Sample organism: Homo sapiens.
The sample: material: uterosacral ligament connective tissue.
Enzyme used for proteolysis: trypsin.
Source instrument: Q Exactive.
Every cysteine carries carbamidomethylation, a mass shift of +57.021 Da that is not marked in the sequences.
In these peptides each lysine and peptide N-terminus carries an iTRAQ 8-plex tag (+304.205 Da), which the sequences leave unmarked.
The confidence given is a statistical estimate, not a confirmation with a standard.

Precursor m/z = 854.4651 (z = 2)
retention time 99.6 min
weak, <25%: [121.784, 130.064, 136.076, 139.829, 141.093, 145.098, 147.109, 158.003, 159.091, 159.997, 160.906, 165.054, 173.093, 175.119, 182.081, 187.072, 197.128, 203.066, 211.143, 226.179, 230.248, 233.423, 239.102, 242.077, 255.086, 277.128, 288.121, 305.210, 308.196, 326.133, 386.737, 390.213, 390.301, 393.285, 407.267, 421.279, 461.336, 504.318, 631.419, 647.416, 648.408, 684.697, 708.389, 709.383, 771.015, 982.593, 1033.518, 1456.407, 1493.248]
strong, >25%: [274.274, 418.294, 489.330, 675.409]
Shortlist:
1. LAWPPLLTADSGY (99%)
Modified residues: only the fixed ones
Formula: C74[13C]7H122N17[15N]O22
Precursor mass error: -1.7 ppm
Intensity explained: 54%
Cleavages seen: 7 of 12
Source protein: von Willebrand factor A domain-containing protein 1 (VWA1, Q6PCB0)
Taxon: Homo sapiens
Peak labels: 136.076 -> Y immonium, 145.098 -> TA-CO internal, 159.091 -> W immonium, 173.093 -> TA internal, 182.081 -> y1, 187.072 -> AD internal, 203.066 -> DS internal, 211.143 -> PL internal, 239.102 -> y2, 305.210 -> cleaved tag, 308.196 -> PPL internal, 326.133 -> y3, 390.301 -> a1, 418.294 -> b1, 421.279 -> PPLL internal, 461.336 -> a2, 489.330 -> b2, 647.416 -> a3, 675.409 -> b3, 982.593 -> b6, 1033.518 -> y10